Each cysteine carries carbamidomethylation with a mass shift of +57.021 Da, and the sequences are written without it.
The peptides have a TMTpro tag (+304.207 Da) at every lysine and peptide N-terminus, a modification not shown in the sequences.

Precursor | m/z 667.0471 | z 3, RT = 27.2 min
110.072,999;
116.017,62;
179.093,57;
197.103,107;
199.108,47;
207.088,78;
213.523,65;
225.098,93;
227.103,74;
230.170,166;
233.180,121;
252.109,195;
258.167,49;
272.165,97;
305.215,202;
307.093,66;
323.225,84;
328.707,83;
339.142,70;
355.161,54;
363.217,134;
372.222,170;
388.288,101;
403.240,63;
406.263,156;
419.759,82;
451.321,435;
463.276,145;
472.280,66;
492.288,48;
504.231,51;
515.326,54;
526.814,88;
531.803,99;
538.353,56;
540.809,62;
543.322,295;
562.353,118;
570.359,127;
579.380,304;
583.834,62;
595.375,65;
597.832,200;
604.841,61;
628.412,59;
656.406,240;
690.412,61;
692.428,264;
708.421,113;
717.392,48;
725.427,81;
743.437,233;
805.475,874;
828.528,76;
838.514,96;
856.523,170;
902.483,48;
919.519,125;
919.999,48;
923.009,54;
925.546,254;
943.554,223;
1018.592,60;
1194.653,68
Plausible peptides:
- THLSLSHNPEQK 0.99
Mods: only the fixed ones
Formula: C75[13C]14H145N21[15N]4O26
Calculated mass: 1998.1144 Da
Mass error: +2.5 ppm
From protein: C-1-tetrahydrofolate synthase, cytoplasmic (MTHFD1, P11586)
Matched peaks:
451.32 y1
579.38 y2
708.42 y3
805.48 y4
403.24 y4++
919.52 y5
406.26 b1
543.32 b2
272.17 b2++
656.41 b3
328.71 b3++
743.44 b4
372.22 b4++
856.52 b5
943.55 b6
472.28 b6++
540.81 b7++
1194.65 b8
597.83 b8++
562.35 y2-NH3
690.41 y3-H2O
902.48 y5-NH3
725.43 b4-H2O
363.22 b4-H2O++
838.51 b5-H2O
419.76 b5-H2O++
925.55 b6-H2O
463.28 b6-H2O++
531.80 b7-H2O++
515.33 a2
628.41 a3
828.53 a5
197.10 internal SH-CO
199.11 internal PE-CO
207.09 internal SH-H2O
225.10 internal SH
227.10 internal PE
252.11 internal HN
339.14 internal SHN
355.16 internal PEQ
110.07 imm(H)
305.22 cleaved tag

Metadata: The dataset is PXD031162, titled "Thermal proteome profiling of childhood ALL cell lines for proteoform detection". The origin of the sample is Homo sapiens. Experimental condition: material: cells; health: childhood B cell precursor acute lymphoblastic leukemia; extract: soluble protein after heat treatment; fraction: 55. The protease used was trypsin. The fragmentation method was HCD, and the measurements were made on Q Exactive HF.